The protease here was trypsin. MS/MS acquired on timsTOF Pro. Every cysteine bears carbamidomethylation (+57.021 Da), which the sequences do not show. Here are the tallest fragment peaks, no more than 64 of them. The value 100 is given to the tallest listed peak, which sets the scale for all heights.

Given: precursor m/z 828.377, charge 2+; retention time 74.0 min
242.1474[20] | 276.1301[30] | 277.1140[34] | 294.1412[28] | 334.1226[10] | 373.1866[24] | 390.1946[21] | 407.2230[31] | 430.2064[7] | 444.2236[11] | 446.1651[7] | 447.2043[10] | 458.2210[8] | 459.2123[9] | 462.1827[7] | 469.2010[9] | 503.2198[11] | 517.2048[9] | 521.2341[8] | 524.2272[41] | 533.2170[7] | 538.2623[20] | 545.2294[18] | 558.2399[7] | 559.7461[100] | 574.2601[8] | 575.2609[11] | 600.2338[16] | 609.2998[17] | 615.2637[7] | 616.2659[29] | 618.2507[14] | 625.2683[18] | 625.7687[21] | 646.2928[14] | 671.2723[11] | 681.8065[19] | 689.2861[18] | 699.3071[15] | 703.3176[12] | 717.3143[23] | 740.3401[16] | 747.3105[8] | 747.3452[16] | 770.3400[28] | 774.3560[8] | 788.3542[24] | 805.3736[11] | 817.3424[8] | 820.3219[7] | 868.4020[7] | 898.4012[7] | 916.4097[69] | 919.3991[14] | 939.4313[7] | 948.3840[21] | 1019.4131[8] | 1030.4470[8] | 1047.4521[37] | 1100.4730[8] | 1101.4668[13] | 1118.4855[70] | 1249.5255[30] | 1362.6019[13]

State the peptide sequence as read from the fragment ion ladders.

Precursor at m/z 828.377 and 2+, hence neutral mass 1654.739 Da.

From the C-terminus, the y series, with water plus one proton (19.018) as its origin:
y2 294.1412: +275.1234 = a gap (could be F + Q, or K + M(+15.99), in either order)
y3 407.2230: +113.0818 = L/I
y4 538.2623: +131.0393 = M
y5 609.2998: +71.0375 = A
y6 740.3401: +131.0403 = M
y7 868.4020: +128.0619 = Q
y8 939.4313: +71.0293 = A
What remains between the final y ion and the whole peptide (MH+)? 716.32 = a stretch of undetermined residues

Beginning at a proton (1.007), read the b ions from the N-terminus:
b? 430.2064: +429.1991 = a stretch of undetermined residues
b? 545.2294: +115.0230 = D
b? 616.2659: +71.0365 = A
b? 717.3143: +101.0484 = T
b? 788.3542: +71.0399 = A
b? 916.4097: +128.0555 = Q
b? 1047.4521: +131.0424 = M
b? 1118.4855: +71.0334 = A
b? 1249.5255: +131.0400 = M
b? 1362.6019: +113.0764 = L/I
The whole peptide (MH+ - H2O) lies 275.13 above the last b ion, matching a gap (could be F + Q, or K + M(+15.99), in either order)

From these steps alone: [429.1991]DATAQMAML[275.1234]. Mass does not tell L from I, so L stands for either.

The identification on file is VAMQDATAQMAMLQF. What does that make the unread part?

429.1991 Da is VAMQ, whose residues add up to 429.205.
275.1234 Da is QF, whose residues add up to 275.127.
The peptide's calculated mass is 1654.752 Da.

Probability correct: 99%
Peak identities: internal LQ at 242.1474 | y2-H2O at 276.1301 | y2-NH3 at 277.1140 | y2 at 294.1412 | internal MAM at 334.1226 | internal MLQ at 373.1866 | y3-NH3 at 390.1946 | y3 at 407.2230 | b4 at 430.2064 | internal AMLQ at 444.2236 | internal AMQD at 446.1651 | internal MAML at 447.2043 | y4-NH3 at 521.2341 | y4 at 538.2623 | b5 at 545.2294 | y5 at 609.2998 | b6 at 616.2659 | b7-H2O at 699.3071 | b7 at 717.3143 | y6 at 740.3401 | b8-H2O at 770.3400 | b8 at 788.3542 | y7 at 868.4020 | b9-H2O at 898.4012 | b9 at 916.4097 | y8 at 939.4313 | b10 at 1047.4521 | b11-H2O at 1100.4730 | b11-NH3 at 1101.4668 | b11 at 1118.4855 | b12 at 1249.5255 | b13 at 1362.6019